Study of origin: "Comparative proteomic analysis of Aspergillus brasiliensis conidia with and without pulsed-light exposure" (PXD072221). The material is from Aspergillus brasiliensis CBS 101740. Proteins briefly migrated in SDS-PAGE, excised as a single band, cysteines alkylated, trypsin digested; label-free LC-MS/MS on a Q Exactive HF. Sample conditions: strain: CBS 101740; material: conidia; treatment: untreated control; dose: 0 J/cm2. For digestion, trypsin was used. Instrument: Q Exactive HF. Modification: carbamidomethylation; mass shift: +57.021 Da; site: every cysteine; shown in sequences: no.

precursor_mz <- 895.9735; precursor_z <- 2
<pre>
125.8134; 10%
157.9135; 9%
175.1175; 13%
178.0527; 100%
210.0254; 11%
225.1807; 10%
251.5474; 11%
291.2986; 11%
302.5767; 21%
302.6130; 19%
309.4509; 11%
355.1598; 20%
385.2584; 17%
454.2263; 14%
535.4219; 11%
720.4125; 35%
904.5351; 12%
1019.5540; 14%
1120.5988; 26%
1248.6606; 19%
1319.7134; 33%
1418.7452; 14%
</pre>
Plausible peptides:
1. AATEVAQTDLAPTHPIR: 0.99
Elemental formula: C77H127N23O26 | Matched intensity: 49% | Bonds covered: 9 of 16 | Protein: 14-3-3 domain-containing protein (ASPBRDRAFT_123840, A0A1L9UM95) | Protein's organism: Aspergillus brasiliensis | Observed mass: 1789.932 Da | Residues the ladder does not order: A1-E4, L10-A11, P12-H14, P15-I16
Ions assigned:
<pre>
125.8134; 10% (unknown)
157.9135; 9% (unknown)
175.1175; 13% (y_1)
178.0527; 100% (unknown)
210.0254; 11% (unknown)
225.1807; 10% (unknown)
251.5474; 11% (unknown)
291.2986; 11% (unknown)
302.5767; 21% (unknown)
302.6130; 19% (unknown)
309.4509; 11% (unknown)
355.1598; 20% (b_4-H2O)
385.2584; 17% (y_3)
454.2263; 14% (b_5-H2O)
535.4219; 11% (unknown)
720.4125; 35% (y_6)
904.5351; 12% (y_8)
1019.5540; 14% (y_9)
1120.5988; 26% (y_10)
1248.6606; 19% (y_11)
1319.7134; 33% (y_12)
1418.7452; 14% (y_13)
</pre>